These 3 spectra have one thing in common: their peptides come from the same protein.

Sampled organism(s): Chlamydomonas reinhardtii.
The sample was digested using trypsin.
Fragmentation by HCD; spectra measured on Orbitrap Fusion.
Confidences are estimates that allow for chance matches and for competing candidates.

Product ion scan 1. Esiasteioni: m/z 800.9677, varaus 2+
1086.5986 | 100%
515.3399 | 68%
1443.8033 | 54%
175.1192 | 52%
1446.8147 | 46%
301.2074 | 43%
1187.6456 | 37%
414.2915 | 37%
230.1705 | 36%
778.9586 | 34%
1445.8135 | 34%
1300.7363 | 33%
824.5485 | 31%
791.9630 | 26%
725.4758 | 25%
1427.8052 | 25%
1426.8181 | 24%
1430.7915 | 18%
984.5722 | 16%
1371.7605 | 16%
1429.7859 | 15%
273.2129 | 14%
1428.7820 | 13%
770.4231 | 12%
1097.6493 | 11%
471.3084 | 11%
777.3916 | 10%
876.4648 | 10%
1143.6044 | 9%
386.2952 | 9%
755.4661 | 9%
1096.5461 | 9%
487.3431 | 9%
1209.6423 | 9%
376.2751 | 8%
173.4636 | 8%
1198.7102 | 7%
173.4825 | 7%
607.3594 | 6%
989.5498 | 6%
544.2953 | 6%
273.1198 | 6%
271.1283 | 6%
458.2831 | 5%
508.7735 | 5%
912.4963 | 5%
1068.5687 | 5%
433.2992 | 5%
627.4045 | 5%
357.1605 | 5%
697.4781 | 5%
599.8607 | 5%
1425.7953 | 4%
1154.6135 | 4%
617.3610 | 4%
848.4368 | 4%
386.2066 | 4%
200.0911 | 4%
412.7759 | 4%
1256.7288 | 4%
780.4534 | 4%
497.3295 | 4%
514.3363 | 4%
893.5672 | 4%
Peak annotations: 175.1192 y1 +R, 617.3610 y5, 777.3916 y6 +C(+57.02), 876.4648 y7 +V, 989.5498 y8 +L, 1086.5986 y9 +P, 1187.6456 y10 +T, 1300.7363 y11 +L, 301.2074 b1 +(+229.16)-A, 414.2915 b2 +L, 515.3399 b3 +T, 725.4758 b5 +PL, 824.5485 b6 +V, 984.5722 b7 +C(+57.02), 1097.6493 b8 +L, 1198.7102 b9 +T, 1426.8181 b11 +LD, 273.1198 y2-NH3, 386.2066 y3-NH3, 497.3295 b3-H2O, 273.2129 a1, 386.2952 a2, 487.3431 a3, 697.4781 a5, 791.9630 prec-H2O(2+), 230.1705 cleaved tag
Suggested sequence: (+229.16)-ALTPLVC(+57.02)LTLDR
Confidence: confident, 99%
Alternatives: n/a

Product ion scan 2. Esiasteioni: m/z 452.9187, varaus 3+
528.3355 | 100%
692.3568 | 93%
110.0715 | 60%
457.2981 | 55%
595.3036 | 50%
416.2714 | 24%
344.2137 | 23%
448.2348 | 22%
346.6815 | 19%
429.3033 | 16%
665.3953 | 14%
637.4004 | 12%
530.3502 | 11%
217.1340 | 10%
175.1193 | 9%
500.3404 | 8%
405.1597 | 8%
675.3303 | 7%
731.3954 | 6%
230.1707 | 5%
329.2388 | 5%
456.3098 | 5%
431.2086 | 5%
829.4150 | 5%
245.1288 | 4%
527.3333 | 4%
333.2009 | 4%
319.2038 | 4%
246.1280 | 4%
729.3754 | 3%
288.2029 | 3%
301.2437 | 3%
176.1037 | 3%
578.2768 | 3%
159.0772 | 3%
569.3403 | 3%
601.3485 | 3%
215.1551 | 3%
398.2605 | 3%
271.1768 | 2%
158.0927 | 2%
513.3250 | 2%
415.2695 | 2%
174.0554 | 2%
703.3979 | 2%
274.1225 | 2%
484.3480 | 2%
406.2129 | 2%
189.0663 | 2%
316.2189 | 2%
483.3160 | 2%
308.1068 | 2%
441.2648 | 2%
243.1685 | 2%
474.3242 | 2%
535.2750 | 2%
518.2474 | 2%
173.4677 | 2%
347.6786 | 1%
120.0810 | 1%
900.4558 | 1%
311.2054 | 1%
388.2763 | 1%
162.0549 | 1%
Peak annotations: 175.1193 y1 +R, 288.2029 y2 +L, 448.2348 y3 +C(+57.02), 595.3036 y4 +F, 692.3568 y5 +P, 346.6815 y5(2+), 829.4150 y6 +H, 900.4558 y7 +A, 344.2137 b1 +(+229.16)-N, 457.2981 b2 +I, 528.3355 b3 +A, 665.3953 b4 +H, 333.2009 b4(2+), 535.2750 b7(2+) +PFC(+57.02), 158.0927 y1-NH3, 271.1768 y2-NH3, 431.2086 y3-NH3, 578.2768 y4-NH3, 675.3303 y5-NH3, 316.2189 a1, 429.3033 a2, 500.3404 a3, 637.4004 a4, 217.1340 internal PF-CO, 245.1288 internal PF, 246.1280 internal C(+57.02)L-CO, 274.1225 internal C(+57.02)L, 308.1068 internal FC(+57.02), 405.1597 internal PFC(+57.02), 518.2474 internal PFC(+57.02)L, 110.0715 imm. H, 120.0810 imm. F, 230.1707 cleaved tag
Suggested sequence: (+229.16)-NIAHPFC(+57.02)LR
Confidence: confident, 99%
Alternatives: n/a

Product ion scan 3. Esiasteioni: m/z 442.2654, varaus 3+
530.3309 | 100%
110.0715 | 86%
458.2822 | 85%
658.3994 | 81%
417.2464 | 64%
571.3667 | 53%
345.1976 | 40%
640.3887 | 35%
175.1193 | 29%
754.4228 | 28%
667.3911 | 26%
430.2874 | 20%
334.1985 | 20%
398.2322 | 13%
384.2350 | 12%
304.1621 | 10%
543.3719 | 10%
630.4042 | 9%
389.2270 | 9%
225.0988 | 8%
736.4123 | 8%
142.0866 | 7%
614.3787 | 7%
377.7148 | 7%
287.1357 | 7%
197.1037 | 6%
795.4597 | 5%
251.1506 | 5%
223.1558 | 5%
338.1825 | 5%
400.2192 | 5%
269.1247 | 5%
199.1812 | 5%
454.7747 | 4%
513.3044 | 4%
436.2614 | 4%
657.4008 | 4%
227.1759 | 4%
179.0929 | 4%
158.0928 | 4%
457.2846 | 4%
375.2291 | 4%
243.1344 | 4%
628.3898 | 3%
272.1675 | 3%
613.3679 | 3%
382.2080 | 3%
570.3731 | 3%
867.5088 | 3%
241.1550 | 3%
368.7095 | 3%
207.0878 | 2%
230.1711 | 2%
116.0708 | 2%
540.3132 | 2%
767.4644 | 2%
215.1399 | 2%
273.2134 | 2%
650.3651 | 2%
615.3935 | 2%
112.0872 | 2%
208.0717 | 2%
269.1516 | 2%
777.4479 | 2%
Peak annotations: 175.1193 y1 +R, 304.1621 y2 +E, 417.2464 y3 +L, 530.3309 y4 +L, 667.3911 y5 +H, 334.1985 y5(2+), 754.4228 y6 +S, 377.7148 y6(2+), 867.5088 y7 +I, 345.1976 b1 +(+229.16)-D, 458.2822 b2 +L, 571.3667 b3 +I, 658.3994 b4 +S, 795.4597 b5 +H, 398.2322 b5(2+), 454.7747 b6(2+) +L, 158.0928 y1-NH3, 287.1357 y2-NH3, 400.2192 y3-NH3, 513.3044 y4-NH3, 650.3651 y5-NH3, 736.4123 y6-H2O, 368.7095 y6-H2O(2+), 640.3887 b4-H2O, 777.4479 b5-H2O, 389.2270 b5-H2O(2+), 430.2874 a2, 543.3719 a3, 630.4042 a4, 767.4644 a5, 436.2614 prec-H2O(3+), 197.1037 internal SH-CO, 199.1812 internal LI-CO, 207.0878 internal SH-H2O, 215.1399 internal LE-CO, 223.1558 internal HL-CO, 225.0988 internal SH, 227.1759 internal LI, 243.1344 internal LE, 251.1506 internal HL, 338.1825 internal ISH, 110.0715 imm. H, 112.0872 imm. R-NH3, 230.1711 cleaved tag
Suggested sequence: (+229.16)-DLISHLLER
Confidence: confident, 99%
Alternatives: n/a

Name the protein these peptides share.
cGMP-dependent protein kinase (CHLRE_12g493250v5, A8JDQ7).

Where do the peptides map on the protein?
ALTPLVCLTLDR (276-287), NIAHPFCLR (427-435), DLISHLLER (630-638).

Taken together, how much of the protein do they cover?
30 of the 720 residues, or 4%.